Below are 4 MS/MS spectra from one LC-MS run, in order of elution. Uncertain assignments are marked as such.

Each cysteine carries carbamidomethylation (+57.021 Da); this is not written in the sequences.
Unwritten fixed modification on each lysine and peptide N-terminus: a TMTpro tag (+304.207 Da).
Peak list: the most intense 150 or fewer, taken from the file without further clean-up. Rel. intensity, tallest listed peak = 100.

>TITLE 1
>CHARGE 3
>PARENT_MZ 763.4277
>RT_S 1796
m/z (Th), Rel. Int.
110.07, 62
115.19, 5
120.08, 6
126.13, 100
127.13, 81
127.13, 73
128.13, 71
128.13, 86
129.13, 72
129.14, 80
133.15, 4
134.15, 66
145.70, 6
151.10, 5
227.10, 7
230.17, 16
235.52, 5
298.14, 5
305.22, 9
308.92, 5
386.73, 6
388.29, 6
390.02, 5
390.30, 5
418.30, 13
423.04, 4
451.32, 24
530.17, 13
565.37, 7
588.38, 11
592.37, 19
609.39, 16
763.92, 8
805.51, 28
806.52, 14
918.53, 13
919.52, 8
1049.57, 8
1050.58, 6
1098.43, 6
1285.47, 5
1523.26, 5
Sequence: LSSPTQMPEAHPVSAK 90%
Molecular formula: C88[13C]14H168N22[15N]4O30S; Share of listed intensity explained: 85%; Protein's organism: Mus musculus; Neutral mass: 2287.261 Da; Order taken from the database: P4-Q6, P8-H11, P12-V13, S14-A15
Peak assignments: 126.13 reporter ion; 128.13 reporter ion; 127.13 reporter ion; 129.14 reporter ion; 127.13 reporter ion; 129.13 reporter ion; 128.13 reporter ion; 134.15 reporter ion; 110.07 imm(H); 805.51 y5; 451.32 y1; 592.37 b3; 609.39 y3; 918.53 b6; 418.30 b1; 305.22 whole tag; 1049.57 b7; 227.10 PE internal; 1050.58 b7 M+1; 390.30 a1; 133.15 reporter ion

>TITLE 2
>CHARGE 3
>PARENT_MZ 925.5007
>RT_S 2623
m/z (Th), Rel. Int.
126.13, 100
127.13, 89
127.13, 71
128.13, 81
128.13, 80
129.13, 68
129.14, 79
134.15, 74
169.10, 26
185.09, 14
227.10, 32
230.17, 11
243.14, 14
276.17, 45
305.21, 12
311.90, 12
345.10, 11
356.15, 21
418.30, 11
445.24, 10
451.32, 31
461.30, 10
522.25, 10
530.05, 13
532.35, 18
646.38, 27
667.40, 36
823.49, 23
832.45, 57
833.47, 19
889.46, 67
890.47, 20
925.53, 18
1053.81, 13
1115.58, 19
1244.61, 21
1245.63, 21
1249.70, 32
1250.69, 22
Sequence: GVAGGGEGPEEPALPSLEGVSEK 99%
Molecular formula: C108[13C]14H198N26[15N]4O42; Share of listed intensity explained: 84%; Protein's organism: Mus musculus; Neutral mass: 2773.480 Da; Order taken from the database: G1-V2, G6-E7, P9-E10, P12-L14, P15-E18, G19-V20, S21-E22
Peak assignments: 126.13 reporter ion; 127.13 reporter ion; 128.13 reporter ion; 128.13 reporter ion; 129.14 reporter ion; 134.15 reporter ion; 127.13 reporter ion; 129.13 reporter ion; 889.46 b8; 832.45 b7; 667.40 y3; 1249.70 y9; 227.10 PE internal; 451.32 y1; 646.38 b5; 169.10 PA internal; 823.49 y5; 356.15 PEE internal; 1245.63 b11 M+1; 1244.61 b11; 890.47 b8 M+1; 1115.58 b10; 532.35 b3; 243.14 LE internal; 185.09 PS internal; 461.30 b2

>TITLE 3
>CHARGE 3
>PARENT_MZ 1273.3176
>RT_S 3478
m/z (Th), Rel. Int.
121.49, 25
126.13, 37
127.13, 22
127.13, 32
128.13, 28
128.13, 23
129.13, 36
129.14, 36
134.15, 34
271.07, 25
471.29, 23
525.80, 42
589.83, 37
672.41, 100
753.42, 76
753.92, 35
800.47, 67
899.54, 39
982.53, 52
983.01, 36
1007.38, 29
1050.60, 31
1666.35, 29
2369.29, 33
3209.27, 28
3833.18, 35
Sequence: VRDFLDQLVDVDEDEEAGGPACALVQPSTIVR 60%; alternatively something unlisted 40%
Neutral mass: 3816.931 Da
Peak assignments: 672.41 y6; 753.42 b10^2; 800.47 y7; 525.80 b6^2; 899.54 y8; 126.13 reporter ion; 589.83 b7^2; 129.14 reporter ion; 129.13 reporter ion; 134.15 reporter ion; 127.13 reporter ion; 1050.60 b6; 128.13 reporter ion; 128.13 reporter ion; 127.13 reporter ion

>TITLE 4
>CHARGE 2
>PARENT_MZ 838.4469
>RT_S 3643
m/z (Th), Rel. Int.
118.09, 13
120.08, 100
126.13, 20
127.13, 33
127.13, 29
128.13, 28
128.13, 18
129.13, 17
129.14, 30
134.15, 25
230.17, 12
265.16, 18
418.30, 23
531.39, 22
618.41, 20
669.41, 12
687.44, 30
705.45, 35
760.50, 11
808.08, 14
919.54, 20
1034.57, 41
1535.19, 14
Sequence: LISSVDDFTEFV 99%
Molecular formula: C71[13C]7H119N13[15N]2O25; Share of listed intensity explained: 89%; Neutral mass: 1674.879 Da; Order taken from the database: V5-D6, F8-E10
Peak assignments: 120.08 imm(F); 1034.57 b7; 705.45 b4; 127.13 reporter ion; 129.14 reporter ion; 687.44 b4-18; 127.13 reporter ion; 128.13 reporter ion; 134.15 reporter ion; 418.30 b1; 531.39 b2; 126.13 reporter ion; 618.41 b3; 919.54 b6; 265.16 y2; 128.13 reporter ion; 129.13 reporter ion; 118.09 y1

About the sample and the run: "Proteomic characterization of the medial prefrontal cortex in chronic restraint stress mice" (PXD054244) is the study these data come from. Species of origin: Mus musculus. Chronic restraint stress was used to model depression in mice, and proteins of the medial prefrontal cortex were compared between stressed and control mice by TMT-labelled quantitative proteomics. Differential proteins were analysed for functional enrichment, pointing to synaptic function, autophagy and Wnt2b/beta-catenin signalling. Experimental condition: material: medial prefrontal cortex. Protease: trypsin. The instrument used was Orbitrap Fusion Lumos.